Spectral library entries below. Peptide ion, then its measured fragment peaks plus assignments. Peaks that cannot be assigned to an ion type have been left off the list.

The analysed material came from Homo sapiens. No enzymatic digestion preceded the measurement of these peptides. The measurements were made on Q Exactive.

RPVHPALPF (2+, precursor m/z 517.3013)
169.097/3 <internal PA>
183.149/1 <internal LP-CO>
211.144/1 <internal LP>
245.648/1 <b4 2+>
263.139/73 <y2>
282.180/2 <internal PAL>
353.230/1 <b3>
376.222/6 <y3>
462.292/3 <a4>
490.288/23 <b4>
544.312/2 <y5>
587.342/8 <b5>
630.382/28 <a6>
658.377/70 <b6>
743.467/58 <a7>
753.449/3 <b7-H2O>
754.441/3 <b7-NH3>
771.461/100 <b7>
868.511/1 <b8>
1033.591/5 <prec>
Match probability: 99%